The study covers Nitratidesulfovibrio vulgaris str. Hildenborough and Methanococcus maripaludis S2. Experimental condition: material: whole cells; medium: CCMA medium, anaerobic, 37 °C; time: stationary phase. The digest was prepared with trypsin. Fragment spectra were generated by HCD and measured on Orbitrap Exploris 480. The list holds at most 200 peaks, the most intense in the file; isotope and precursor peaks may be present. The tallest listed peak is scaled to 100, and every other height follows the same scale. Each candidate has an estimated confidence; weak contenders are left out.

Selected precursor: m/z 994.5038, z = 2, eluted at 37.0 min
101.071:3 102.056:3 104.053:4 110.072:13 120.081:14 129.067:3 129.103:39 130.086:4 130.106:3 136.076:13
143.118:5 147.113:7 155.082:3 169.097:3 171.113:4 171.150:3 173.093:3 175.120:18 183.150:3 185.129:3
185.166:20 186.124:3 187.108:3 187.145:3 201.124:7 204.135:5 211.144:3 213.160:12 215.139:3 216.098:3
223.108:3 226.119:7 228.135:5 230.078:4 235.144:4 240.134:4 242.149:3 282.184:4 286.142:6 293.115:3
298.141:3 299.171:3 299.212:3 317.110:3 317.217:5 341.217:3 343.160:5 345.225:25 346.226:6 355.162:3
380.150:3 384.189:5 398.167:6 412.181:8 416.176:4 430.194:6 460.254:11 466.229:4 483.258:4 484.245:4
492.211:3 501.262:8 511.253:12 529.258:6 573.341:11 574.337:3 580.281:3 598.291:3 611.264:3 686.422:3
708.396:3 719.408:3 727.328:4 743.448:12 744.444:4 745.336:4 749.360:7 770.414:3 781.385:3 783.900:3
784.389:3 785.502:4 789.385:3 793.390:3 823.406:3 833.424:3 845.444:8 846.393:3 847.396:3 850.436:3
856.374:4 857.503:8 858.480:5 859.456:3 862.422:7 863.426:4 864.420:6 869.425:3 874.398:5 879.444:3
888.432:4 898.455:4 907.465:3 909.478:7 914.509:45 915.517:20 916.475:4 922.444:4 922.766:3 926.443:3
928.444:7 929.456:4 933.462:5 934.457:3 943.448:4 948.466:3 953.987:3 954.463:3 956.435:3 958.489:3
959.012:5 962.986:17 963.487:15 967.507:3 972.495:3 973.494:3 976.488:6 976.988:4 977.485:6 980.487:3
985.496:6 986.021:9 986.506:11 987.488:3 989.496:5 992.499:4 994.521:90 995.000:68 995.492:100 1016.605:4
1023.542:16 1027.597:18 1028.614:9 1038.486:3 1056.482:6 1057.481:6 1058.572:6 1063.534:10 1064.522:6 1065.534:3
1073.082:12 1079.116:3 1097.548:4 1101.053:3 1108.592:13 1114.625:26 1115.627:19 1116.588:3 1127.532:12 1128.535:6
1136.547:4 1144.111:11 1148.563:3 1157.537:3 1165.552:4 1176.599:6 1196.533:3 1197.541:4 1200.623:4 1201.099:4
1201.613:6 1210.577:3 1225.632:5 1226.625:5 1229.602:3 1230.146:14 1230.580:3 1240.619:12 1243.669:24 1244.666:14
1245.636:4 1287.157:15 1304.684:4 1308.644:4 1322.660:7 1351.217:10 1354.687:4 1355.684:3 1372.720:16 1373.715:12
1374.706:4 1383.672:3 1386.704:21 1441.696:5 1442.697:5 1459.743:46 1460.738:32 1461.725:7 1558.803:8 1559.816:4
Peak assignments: y1 = 175.120; y3 = 345.225; y4 = 460.254; y5 = 573.341; y6 = 686.422; y7 = 743.448; y8 = 857.503; y9 = 914.509; y10 = 1027.597; y11 = 1114.625; y12 = 1243.669; y13 = 1372.720; y14 = 1459.743; y15 = 1558.803; b2 = 171.113; b3 = 286.142; b4 = 343.160; b5 = 430.194; b6 = 529.258; b8 = 745.336; b9 = 874.398; y12-NH3 = 1226.625; y13-H2O = 1354.687; b5-H2O = 412.181; b6-H2O = 511.253; b7-H2O = 598.291; b8-H2O = 727.328; b9-H2O = 856.374; b11-H2O = 1056.482; a2 = 143.118; a9 = 846.393; precursor-H2O++ = 985.496; int. GDG = 230.078; int. GDGS = 317.110; immonium E = 102.056; y3 isotope = 346.226; y7 isotope = 744.444; a9 isotope = 847.396; y9 isotope = 915.517; b11-H2O isotope = 1057.481; y11 isotope = 1115.627; y12 isotope = 1244.666; y13-H2O isotope = 1355.684; y13 isotope = 1373.715; y13 2nd isotope = 1374.706; y14 isotope = 1460.738; y15 isotope = 1559.816
Suggested sequence: LGDGSVSEESLGNGLLDGLR (confidence 0.99)
Calculated mass: 1986.9858 Da; Precursor error: +3.6 ppm; Cleavages seen: 17 of 19; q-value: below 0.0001; Source protein: Uncharacterized protein (Dvul_0010, A0A0H3A529); Organism: Nitratidesulfovibrio vulgaris; Order not fixed by the main ion series: L1-G2, G18-L19